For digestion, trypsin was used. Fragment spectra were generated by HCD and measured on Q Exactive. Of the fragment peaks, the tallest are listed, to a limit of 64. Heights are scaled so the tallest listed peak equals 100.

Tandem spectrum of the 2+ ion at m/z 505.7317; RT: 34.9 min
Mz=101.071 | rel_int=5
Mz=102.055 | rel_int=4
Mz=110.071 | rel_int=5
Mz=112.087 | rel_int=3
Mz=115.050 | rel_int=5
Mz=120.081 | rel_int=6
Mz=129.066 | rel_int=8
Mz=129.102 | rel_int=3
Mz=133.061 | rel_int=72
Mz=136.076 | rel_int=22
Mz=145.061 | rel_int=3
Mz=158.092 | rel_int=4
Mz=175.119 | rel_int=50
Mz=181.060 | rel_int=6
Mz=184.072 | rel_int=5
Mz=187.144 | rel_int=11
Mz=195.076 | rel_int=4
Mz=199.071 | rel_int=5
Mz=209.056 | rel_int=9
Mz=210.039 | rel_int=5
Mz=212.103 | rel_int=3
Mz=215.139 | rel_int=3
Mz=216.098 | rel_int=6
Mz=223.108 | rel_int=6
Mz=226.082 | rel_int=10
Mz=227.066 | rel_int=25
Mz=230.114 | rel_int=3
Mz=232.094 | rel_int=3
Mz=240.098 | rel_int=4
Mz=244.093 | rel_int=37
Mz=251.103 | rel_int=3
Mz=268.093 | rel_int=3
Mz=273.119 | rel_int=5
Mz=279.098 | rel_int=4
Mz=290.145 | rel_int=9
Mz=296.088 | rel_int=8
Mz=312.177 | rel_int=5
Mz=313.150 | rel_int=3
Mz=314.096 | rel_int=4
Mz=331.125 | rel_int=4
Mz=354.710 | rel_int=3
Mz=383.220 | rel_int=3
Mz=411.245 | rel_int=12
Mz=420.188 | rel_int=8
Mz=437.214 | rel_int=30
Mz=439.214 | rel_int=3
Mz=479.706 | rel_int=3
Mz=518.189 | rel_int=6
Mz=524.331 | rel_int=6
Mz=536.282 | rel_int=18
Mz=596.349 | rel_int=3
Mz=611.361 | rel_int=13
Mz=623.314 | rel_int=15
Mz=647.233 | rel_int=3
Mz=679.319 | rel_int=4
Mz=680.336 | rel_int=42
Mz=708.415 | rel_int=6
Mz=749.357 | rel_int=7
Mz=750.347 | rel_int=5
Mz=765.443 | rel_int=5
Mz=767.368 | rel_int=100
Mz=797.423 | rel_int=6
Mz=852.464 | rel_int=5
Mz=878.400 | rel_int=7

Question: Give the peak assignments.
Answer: y1 at 175.119 | y2 at 290.145 | y3 at 437.214 | y4 at 536.282 | y5 at 623.314 | y6 at 680.336 | y7 at 767.368 | b2 at 244.093 | b3 at 331.125 | y1-NH3 at 158.092 | y2-NH3 at 273.119 | y3-NH3 at 420.188 | y7-H2O at 749.357 | y7-NH3 at 750.347 | y8-NH3 at 878.400 | y8-H2O^2 at 439.214 | b2-H2O at 226.082 | b2-NH3 at 227.066 | b3-NH3 at 314.096 | a2 at 216.098 | int. SG at 145.061 | int. SGS at 232.094 | Q immonium at 101.071 | R-NH3 immonium at 112.087 | F immonium at 120.081

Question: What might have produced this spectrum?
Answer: DQSGSVFDR - 99%

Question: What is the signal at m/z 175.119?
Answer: The ion y1 gives the peak at m/z 175.119; it corresponds to the last residue (R), charge 1+.